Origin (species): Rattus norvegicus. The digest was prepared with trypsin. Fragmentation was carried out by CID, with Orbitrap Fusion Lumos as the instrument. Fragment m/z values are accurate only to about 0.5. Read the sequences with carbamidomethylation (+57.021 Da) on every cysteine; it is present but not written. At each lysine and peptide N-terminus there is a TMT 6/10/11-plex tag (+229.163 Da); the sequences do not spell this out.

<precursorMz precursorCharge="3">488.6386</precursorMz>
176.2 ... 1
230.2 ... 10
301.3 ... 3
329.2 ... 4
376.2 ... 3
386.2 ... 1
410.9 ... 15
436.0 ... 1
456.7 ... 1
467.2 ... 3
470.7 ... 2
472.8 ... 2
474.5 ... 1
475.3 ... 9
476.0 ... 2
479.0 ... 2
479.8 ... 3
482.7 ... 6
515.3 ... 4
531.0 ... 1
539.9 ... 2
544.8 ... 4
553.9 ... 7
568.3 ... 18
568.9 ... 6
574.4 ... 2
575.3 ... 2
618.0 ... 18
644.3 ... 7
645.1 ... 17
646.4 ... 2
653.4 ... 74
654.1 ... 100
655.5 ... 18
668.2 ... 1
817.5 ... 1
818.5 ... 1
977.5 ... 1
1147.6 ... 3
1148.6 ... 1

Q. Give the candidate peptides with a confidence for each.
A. VGEESKK
Reliability: 99%

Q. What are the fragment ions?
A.
301.3	a1
329.2	b1
376.2	y1
410.9	y3++
475.3	y4++
482.7	precursor-H2O+++
515.3	b3
544.8	b6++
568.3	y6++
644.3	b4

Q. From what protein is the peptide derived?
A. Phosphatidylinositol 5-phosphate 4-kinase type-2 beta (Pip4k2b, O88377), residues 252 to 258.

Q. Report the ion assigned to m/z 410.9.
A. The ion y3++ gives the peak at m/z 410.9; it corresponds to the last 3 residues (SKK), charge 2+.

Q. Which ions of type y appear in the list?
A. y1, y3, y4 and y6.

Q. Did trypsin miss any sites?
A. Uncut after K6; total 1.